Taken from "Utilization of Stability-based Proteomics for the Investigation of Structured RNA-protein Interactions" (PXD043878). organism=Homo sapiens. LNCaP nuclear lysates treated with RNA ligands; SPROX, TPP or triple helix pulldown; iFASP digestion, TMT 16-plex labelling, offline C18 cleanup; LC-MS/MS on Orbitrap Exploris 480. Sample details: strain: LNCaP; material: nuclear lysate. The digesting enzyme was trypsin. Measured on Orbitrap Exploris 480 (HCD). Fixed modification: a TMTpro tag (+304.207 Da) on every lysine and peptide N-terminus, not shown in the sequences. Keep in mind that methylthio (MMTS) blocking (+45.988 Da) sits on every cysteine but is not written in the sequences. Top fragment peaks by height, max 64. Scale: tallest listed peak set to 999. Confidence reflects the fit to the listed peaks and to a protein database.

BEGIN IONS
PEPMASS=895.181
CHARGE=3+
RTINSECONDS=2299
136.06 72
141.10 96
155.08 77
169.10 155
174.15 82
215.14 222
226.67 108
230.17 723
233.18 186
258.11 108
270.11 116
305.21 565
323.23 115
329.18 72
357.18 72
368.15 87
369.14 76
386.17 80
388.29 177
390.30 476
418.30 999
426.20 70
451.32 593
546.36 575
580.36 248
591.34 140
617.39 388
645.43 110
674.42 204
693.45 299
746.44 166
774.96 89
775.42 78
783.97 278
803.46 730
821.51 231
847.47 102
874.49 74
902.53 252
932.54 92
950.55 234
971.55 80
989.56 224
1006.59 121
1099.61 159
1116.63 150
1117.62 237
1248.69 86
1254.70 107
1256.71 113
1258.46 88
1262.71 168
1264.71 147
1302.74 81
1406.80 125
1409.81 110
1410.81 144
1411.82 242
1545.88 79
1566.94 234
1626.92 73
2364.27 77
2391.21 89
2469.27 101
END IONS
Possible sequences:
- IQAGEVSQPSKEQLEK - very high, 99%
Modified residues: only the fixed ones
Elemental formula: C99[13C]21H202N24[15N]6O37
Calculated monoisotopic mass: 2682.5374 Da
Backbone bonds with an ion: 13 of 15
Protein: Partner of Y14 and mago (PYM1, Q9BRP8)
Location: 171-186
Observed mass: 2682.521 Da
Annotation: [(258.11, "int. EQ"), (305.21, "intact tag"), (357.18, "int. AGEV"), (386.17, "int. QAGE"), (390.30, "a1"), (418.30, "b1"), (451.32, "y1"), (546.36, "b2"), (580.36, "y2"), (617.39, "b3"), (674.42, "b4"), (693.45, "y3"), (746.44, "int. PSKE"), (774.96, "y8-H2O 2+"), (783.97, "y8 2+"), (803.46, "b5"), (821.51, "y4"), (874.49, "int. PSKEQ"), (902.53, "b6"), (932.54, "y5-H2O"), (950.55, "y5"), (971.55, "b7-H2O"), (989.56, "b7"), (1099.61, "b8-H2O"), (1117.62, "b8"), (1566.94, "y8")]